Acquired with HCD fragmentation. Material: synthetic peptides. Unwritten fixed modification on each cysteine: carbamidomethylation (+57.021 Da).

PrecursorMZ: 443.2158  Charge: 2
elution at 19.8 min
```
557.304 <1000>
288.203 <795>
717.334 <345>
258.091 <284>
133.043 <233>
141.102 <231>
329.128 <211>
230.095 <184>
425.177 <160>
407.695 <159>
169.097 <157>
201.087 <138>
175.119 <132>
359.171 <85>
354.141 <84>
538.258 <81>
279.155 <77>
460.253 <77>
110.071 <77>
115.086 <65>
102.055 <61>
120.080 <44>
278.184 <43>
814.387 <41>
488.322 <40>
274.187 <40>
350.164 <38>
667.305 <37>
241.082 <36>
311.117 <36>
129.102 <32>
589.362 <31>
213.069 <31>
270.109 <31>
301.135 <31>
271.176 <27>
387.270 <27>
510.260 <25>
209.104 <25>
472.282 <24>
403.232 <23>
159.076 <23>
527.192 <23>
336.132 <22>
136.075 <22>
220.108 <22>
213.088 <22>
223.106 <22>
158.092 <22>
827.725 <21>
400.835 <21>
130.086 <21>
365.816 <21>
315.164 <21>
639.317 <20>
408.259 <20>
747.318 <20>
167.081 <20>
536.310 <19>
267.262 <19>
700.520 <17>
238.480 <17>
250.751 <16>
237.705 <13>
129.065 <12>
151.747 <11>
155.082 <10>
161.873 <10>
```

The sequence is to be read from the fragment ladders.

The neutral mass of the precursor (m/z 443.2158, 2+) is 884.417 Da.

y series, C-terminal residue first, counted from water plus a proton (19.018):
y1 175.119: +156.101 = R
y2 288.203: +113.084 = L/I
y3 403.232: +115.029 = D
y4 460.253: +57.021 = G
y5 557.304: +97.051 = P
y6 717.334: +160.030 = C(+57.02)
y7 814.387: +97.053 = P
Going from the last y ion to the whole peptide (MH+): 71.04 = A

b series, N-terminal residue first, counted from a proton (1.007):
b2 169.097: +168.090 = a gap that could be A + P
b3 329.128: +160.031 = C(+57.02)

The assignment is APCPGDLR, and calculation gives its mass as 884.417 Da. Note that the steps do not separate L from I.

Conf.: very strong
Interpreted peaks:
| m/z | ion |
|---|---|
| 133.043 | imm C(cam) |
| 141.102 | a2 |
| 155.082 | int(PG) |
| 158.092 | y1-NH3 |
| 169.097 | b2 |
| 175.119 | y1 |
| 230.095 | int(PC-CO) |
| 258.091 | int(PC) |
| 270.109 | int(PGD) |
| 271.176 | y2-NH3 |
| 279.155 | y5²⁺ |
| 288.203 | y2 |
| 301.135 | a3 |
| 311.117 | b3-H2O |
| 329.128 | b3 |
| 350.164 | y6-H2O²⁺ |
| 359.171 | y6²⁺ |
| 403.232 | y3 |
| 407.695 | y7²⁺ |
| 460.253 | y4 |
| 527.192 | int(PCPGD) |
| 557.304 | y5 |
| 717.334 | y6 |
| 814.387 | y7 |